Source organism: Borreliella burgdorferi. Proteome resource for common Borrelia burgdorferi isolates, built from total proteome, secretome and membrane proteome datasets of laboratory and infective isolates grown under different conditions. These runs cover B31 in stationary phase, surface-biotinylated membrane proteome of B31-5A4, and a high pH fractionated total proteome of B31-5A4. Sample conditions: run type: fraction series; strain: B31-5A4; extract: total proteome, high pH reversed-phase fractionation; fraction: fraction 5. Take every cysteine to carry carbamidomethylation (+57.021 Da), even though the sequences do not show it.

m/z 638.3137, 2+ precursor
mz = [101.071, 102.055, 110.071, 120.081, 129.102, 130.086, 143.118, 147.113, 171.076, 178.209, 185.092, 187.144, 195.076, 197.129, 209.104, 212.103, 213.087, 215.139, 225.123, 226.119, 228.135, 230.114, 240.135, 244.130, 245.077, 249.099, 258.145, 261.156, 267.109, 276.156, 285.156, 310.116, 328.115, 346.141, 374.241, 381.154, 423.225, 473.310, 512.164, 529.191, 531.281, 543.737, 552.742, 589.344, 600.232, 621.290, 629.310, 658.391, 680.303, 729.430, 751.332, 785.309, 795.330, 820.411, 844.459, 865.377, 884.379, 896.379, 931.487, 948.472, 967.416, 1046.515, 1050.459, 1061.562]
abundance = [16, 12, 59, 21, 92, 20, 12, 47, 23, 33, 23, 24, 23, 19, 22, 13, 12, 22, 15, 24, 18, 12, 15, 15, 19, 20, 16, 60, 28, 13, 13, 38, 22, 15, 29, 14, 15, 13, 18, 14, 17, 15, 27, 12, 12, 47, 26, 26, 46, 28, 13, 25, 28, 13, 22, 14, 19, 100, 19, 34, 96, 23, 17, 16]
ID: QTN(+0.98)SDAGQVINK, probability 0.99
Modifications: deamidation on N3 | Matched intensity: 35% | Bond coverage: 9 of 11 | Measured neutral mass: 1274.613 Da | Residues whose order the peaks leave open: Q1-T2, G7-Q8
Peak identities: 147.113 -> y1, 261.156 -> y2, 374.241 -> y3, 473.310 -> y4, 658.391 -> y6, 729.430 -> y7, 844.459 -> y8, 931.487 -> y9, 1046.515 -> y10, 230.114 -> b2, 129.102 -> y1-H2O, 130.086 -> y1-NH3, 244.130 -> y2-NH3, 212.103 -> b2-H2O, 213.087 -> b2-NH3, 328.115 -> b3-NH3, 529.191 -> b5-H2O, 600.232 -> b6-H2O, 785.309 -> b8-H2O, 884.379 -> b9-H2O, 101.071 -> a1, 629.310 -> precursor-H2O^2, 285.156 -> int(GQV)